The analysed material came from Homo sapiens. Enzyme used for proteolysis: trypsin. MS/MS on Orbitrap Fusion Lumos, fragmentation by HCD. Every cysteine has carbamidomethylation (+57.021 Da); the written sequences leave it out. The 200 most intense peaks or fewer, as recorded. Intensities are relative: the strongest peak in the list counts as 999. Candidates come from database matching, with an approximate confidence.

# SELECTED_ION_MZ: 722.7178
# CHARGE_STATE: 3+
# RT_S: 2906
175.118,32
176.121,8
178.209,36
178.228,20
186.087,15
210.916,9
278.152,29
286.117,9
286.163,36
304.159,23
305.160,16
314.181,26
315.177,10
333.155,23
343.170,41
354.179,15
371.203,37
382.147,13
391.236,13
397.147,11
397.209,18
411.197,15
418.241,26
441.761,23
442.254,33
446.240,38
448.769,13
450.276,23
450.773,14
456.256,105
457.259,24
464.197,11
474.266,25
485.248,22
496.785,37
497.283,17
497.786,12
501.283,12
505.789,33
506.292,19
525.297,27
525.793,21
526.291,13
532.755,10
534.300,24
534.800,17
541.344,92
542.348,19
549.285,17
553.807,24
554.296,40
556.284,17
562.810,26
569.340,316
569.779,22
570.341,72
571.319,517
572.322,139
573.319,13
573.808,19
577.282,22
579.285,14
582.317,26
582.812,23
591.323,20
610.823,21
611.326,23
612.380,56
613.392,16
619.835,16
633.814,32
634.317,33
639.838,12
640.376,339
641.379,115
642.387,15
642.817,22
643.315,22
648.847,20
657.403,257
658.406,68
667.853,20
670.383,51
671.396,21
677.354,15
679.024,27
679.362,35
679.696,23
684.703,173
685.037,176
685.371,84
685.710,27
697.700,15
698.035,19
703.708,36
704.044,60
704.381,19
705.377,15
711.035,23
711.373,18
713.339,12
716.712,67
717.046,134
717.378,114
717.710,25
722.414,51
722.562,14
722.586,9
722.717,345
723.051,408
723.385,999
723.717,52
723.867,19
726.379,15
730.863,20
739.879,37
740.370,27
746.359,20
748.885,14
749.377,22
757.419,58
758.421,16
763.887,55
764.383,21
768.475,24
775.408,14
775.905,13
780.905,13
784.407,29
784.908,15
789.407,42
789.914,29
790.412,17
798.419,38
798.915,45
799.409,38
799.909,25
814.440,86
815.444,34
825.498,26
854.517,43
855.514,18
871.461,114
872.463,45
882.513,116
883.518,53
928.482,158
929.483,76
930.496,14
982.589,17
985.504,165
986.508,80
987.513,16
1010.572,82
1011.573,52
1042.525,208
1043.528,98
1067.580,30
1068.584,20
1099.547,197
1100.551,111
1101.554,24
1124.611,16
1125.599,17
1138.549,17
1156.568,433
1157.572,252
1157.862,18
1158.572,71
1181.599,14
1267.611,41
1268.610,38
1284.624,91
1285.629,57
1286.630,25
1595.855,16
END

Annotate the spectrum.
ion	m/z
y1 +R	175.118
y2 +E	304.159
y4 +GI	474.266
y5 +P	571.319
y5 2+	286.163
y6 +V	670.383
y7 +S	757.419
y8 +G	814.440
y9 +G	871.461
y10 +G	928.482
y11 +G	985.504
y12 +G	1042.525
y13 +G	1099.547
y14 +G	1156.568
y15 +Q	1284.624
y15 2+	642.817
y16 2+ +K[GG]	763.887
b3 +RGE	343.170
b4 +I	456.256
b5 +I	569.340
b6 +A	640.376
b7 +K[GG]	882.513
b7 2+	441.761
b8 +Q	1010.572
b8 2+	505.789
b9 2+ +G	534.300
b10 +G	1124.611
b10 2+	562.810
b11 2+ +G	591.323
b12 2+ +G	619.835
b16 2+	748.885
b17 2+ +V	798.419
y5-NH3	554.296
y14-H2O	1138.549
y14-H2O 2+	569.779
y15-NH3	1267.611
y15-H2O 2+	633.814
b8-H2O 2+	496.785
b9-H2O 2+	525.297
b10-H2O 2+	553.807
b11-H2O 2+	582.317
b12-H2O 2+	610.823
b14-H2O 2+	667.853
b16-H2O 2+	739.879
b16-NH3 2+	740.370
b17-H2O 2+	789.407
a3	315.177
a5	541.344
a6	612.380
a7	854.517
p-H2O 3+	716.712
p-NH3 3+	717.046
p 3+	722.717
int(QG)	186.087
int(AK[GG])	314.181
int(K[GG]Q)	371.203
int(PGIE)	397.209
int(K[GG]QGG)	485.248
y1 iso1	176.121
b4 iso1	457.259
b8-H2O 2+ iso1	497.283
b8-H2O 2+ iso2	497.786
b8 2+ iso1	506.292
b9 2+ iso1	534.800
a5 iso1	542.348
b5 iso1	570.341
y5 iso1	572.322
b12-H2O 2+ iso1	611.326
y15-H2O 2+ iso1	634.317
b6 iso1	641.379
b6 iso2	642.387
y15 2+ iso1	643.315
p-NH3 3+ iso1	717.378
p-NH3 3+ iso2	717.710
p 3+ iso1	723.051
p 3+ iso2	723.385
p 3+ iso3	723.717
y7 iso1	758.421
y16 2+ iso1	764.383
b17-H2O 2+ iso1	789.914
b17-H2O 2+ iso2	790.412
b17 2+ iso1	798.915
y8 iso1	815.444
a7 iso1	855.514
y9 iso1	872.463
b7 iso1	883.518
y10 iso1	929.483
y11 iso1	986.508
y11 iso2	987.513
b8 iso1	1011.573
y12 iso1	1043.528
y13 iso1	1100.551
y13 iso2	1101.554
y14 iso1	1157.572
y14 iso2	1158.572
y15-NH3 iso1	1268.610
y15 iso1	1285.629
y15 iso2	1286.630

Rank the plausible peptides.
RGEIIAK[GG]QGGGGGGGSVPGIER 0.99

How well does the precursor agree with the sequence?
Error in ppm: +0.7 (calculated m/z 722.7173).

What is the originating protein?
Heterogeneous nuclear ribonucleoprotein M (HNRNPM, P52272), residues 382 to 403.

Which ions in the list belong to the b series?
b3, b4, b5, b6, b7, b8, b9, b10, b11, b12, b16 and b17.

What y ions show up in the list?
y1, y2, y4, y5, y6, y7, y8, y9, y10, y11, y12, y13, y14, y15 and y16.